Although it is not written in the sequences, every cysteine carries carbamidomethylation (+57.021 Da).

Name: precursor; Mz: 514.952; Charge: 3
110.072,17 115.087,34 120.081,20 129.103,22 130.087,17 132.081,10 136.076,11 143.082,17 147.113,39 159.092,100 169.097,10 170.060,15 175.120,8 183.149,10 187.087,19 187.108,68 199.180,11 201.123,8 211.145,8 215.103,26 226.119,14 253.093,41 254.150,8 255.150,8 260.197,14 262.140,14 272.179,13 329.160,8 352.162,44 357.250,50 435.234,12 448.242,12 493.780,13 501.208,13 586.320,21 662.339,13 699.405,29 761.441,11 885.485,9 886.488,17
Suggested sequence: DVLASAPQAEVTTLK (0.90)
Modified residues: none | Formula: C67H115N17O24 | Monoisotopic mass: 1541.8301 Da | Matched intensity: 27% | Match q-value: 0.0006 | Protein: Cytochrome b-c1 complex subunit 1, mitochondrial (ucr-1, P98080) | Residues: 30-44 | Order taken from the database: D1-V2, L3-A6, P7-Q8, A9-T13
Peaks accounted for:
147.113	y1
260.197	y2
761.441	y7
493.780	y9^2
215.103	b2
129.103	y1-H2O
130.087	y1-NH3
272.179	y5-H2O^2
187.108	a2
Likely also present: AAWLNDPLK (2+, m/z 514.28): b2 143.082, b3 329.160, y3 357.250, y5 586.320, y6 699.405, y7 885.485

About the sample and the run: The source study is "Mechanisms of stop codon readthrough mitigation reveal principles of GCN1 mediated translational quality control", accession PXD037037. The study covers Caenorhabditis elegans and Homo sapiens. The peptides come from proteins digested with trypsin. Acquisition: HCD on Q Exactive HF.